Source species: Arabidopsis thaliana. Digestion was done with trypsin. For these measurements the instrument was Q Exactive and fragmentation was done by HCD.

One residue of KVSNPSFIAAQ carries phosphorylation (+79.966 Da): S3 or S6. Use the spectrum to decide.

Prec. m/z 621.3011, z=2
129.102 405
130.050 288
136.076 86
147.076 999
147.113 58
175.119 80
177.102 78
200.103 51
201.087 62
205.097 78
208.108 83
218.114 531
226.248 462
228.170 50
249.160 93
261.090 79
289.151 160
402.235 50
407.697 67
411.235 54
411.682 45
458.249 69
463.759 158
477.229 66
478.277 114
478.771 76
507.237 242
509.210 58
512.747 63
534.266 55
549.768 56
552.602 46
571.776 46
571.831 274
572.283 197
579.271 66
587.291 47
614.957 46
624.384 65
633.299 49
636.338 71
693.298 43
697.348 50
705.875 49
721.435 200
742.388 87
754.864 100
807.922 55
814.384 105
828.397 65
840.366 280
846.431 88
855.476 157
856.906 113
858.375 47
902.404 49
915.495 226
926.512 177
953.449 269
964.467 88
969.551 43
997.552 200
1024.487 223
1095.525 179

b4 at 509.210 and y6 at 636.338: consistent with S3, not with S6. S3 bears the modification, and the peptide is KVS(ph)NPSFIAAQ.

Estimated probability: 98%
Marked peaks: 147.076: y1; 218.114: y2; 289.151: y3; 402.235: y4; 636.338: y6; 228.170: b2; 509.210: b4; 693.298: b6; 840.366: b7; 953.449: b8; 477.229: b8^2+; 1024.487: b9; 512.747: b9^2+; 1095.525: b10; 130.050: y1-NH3; 200.103: y2-H2O; 201.087: y2-NH3; 411.235: b4-H3PO4; 742.388: b7-H3PO4; 411.682: b7-H2O^2+; 855.476: b8-H3PO4; 926.512: b9-H3PO4; 463.759: b9-H3PO4^2+; 997.552: b10-H3PO4